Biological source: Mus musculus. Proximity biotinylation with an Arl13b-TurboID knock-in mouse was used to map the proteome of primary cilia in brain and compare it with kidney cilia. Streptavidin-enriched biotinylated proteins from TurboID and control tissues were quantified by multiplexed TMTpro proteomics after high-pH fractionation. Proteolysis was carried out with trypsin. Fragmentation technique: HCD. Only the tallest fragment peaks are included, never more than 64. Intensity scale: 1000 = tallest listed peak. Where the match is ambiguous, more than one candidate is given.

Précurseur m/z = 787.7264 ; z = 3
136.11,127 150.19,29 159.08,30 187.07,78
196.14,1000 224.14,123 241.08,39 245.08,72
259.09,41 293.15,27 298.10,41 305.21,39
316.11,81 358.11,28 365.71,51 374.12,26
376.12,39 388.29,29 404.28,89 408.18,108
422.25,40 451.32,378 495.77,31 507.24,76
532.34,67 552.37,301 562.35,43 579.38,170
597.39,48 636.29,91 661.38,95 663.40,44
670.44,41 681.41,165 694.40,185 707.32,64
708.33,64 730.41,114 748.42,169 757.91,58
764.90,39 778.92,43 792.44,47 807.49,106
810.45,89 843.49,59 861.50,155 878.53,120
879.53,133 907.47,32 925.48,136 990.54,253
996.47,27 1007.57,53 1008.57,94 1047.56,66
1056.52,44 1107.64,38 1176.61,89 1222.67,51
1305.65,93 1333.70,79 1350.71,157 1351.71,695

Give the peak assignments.
- int EGE-H2O, 298.10
- whole tag, 305.21
- int EGE, 316.11
- int EMD-H2O, 358.11
- int DEE, 374.12
- int EMD, 376.12
- b1, 404.28
- y1, 451.32
- b2, 532.34
- y2, 552.37
- b3, 661.38
- y3-H2O, 663.40
- y3, 681.41
- b4-H2O, 730.41
- b4, 748.42
- y4-H2O, 792.44
- y4, 810.45
- b5-H2O, 843.49
- b5, 861.50
- y5-H2O, 907.47
- y5, 925.48
- b6, 990.54
- b7, 1047.56
- y6, 1056.52
- b8, 1176.61
- b9, 1305.65

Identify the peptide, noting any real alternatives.
* [TMTpro]-VQESLEGEEMDEETK[TMTpro]: almost certain, 99%

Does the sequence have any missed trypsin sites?
It has none.

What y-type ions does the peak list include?
y1, y2, y3, y4, y5 and y6.